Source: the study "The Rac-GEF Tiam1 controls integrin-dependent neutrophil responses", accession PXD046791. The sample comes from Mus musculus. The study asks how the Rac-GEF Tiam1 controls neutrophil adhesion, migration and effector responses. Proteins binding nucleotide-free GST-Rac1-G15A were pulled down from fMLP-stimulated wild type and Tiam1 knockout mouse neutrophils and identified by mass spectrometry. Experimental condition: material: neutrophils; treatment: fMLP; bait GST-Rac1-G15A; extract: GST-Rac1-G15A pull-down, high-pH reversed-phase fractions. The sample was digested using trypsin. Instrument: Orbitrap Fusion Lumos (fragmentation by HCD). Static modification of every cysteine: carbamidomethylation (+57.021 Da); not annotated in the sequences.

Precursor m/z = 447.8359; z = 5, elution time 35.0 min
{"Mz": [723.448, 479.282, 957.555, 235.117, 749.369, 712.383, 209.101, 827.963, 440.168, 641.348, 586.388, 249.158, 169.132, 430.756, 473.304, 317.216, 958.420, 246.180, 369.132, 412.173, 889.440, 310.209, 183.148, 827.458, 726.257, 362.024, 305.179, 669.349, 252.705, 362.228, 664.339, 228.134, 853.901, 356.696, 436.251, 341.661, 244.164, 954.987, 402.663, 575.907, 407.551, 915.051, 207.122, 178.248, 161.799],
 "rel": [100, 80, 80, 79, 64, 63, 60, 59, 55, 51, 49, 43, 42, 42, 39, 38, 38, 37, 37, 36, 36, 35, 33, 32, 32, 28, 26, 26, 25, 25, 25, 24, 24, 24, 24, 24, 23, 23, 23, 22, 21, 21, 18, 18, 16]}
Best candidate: AAACAHPVLCVQPHHIGVAVK
Probability correct: 90%
Error: -6.0 ppm | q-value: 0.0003 | Protein: Nuclear factor 1 C-type (Nfic, P70255) | Species: Mus musculus | Residues whose order the peaks leave open: A1-H6, P7-Q12, G17-V18, V20-K21
Annotated peaks: GVA internal 228.134; y2 246.180; PVL internal 310.209; y3 317.216; y7 2+ 362.228; CAH internal 369.132; y8 2+ 430.756; ACAH internal 440.168; y5 473.304; y9 2+ 479.282; y6 586.388; PHHIGV internal 641.348; y12-NH3 2+ 664.339; y7 723.448; y15 2+ 827.458; y15 2+ iso1 827.963; y9 957.555